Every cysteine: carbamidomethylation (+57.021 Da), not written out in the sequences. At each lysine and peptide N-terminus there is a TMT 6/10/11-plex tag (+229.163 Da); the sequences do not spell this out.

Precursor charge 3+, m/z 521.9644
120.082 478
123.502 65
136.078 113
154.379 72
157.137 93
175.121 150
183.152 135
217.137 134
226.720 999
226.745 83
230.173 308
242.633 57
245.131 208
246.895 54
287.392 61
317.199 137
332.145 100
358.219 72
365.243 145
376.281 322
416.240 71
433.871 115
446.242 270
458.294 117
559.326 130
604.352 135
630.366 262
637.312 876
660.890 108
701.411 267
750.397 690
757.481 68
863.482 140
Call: YEDLLAAIEAAR
Chance of being right: 99%
Other possibilities: none found
PTMs: only the fixed ones
Elemental formula: C67[13C]4H115N16[15N]O22
Precursor mass error: +13.2 ppm
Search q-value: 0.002
Neutral mass: 1562.871 Da
Ions assigned: 637.312 b(3), 750.397 b(4), 230.173 intact tag, 446.242 y(4), 701.411 y(7), 630.366 y(6), 175.121 y(1), 365.243 a(1), 863.482 b(5), 317.199 y(3), 559.326 y(5), 136.078 immonium Y

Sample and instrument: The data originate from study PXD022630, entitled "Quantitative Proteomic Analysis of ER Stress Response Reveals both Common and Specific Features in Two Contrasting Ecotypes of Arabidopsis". The sample is from Arabidopsis thaliana. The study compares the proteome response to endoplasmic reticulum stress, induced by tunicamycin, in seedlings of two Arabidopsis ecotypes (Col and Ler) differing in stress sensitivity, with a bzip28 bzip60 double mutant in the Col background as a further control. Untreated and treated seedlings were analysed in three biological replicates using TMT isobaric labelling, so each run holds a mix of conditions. The peptides result from digestion with trypsin. MS instrument: Q Exactive | fragmentation: HCD.